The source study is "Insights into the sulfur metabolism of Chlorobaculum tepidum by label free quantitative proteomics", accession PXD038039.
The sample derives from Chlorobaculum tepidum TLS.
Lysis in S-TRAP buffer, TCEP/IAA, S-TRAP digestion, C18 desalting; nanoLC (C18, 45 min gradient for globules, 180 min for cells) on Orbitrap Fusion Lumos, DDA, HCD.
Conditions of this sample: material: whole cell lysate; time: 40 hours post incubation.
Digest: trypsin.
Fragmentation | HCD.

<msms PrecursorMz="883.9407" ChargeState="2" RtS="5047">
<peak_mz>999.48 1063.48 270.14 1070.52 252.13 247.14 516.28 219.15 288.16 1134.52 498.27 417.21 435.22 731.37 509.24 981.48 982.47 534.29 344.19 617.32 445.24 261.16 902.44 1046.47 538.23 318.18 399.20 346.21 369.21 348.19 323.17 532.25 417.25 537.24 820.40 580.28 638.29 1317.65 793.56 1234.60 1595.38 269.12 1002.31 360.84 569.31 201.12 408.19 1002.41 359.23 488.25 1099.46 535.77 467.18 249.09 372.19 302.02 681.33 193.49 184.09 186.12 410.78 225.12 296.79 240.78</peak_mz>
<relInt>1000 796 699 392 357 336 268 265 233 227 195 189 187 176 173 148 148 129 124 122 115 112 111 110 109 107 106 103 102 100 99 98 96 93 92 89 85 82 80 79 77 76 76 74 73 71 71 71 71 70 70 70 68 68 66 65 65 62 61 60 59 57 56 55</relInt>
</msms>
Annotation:
mz,ion
261.16,y3
408.19,y4
509.24,y5
580.28,y6
681.33,y7
1063.48,y12
532.25,y12++
1134.52,y13
288.16,b3
534.29,b5
186.12,y2-H2O
344.19,y4-CH4SO
445.24,y5-CH4SO
617.32,y7-CH4SO
999.48,y12-CH4SO
1046.47,y12-NH3
1070.52,y13-CH4SO
731.37,y16-H2O++
270.14,b3-H2O
369.21,b4-H2O
516.28,b5-H2O
269.12,int PGN
318.18,int FVA
346.21,int VFV
348.19,int TVF
435.22,int STVF
Leading candidate: VSTVFVAPGNGGTATM(+15.99)GGK [98%]
Formula: C75H123N21O26S
Precursor mass error: -0.0 ppm
Backbone bonds with an ion: 9 of 18
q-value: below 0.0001
Taxon: Chlorobaculum tepidum
Order not fixed by the main ion series: V1-T3, V4-F5, P8-G12, G17-K19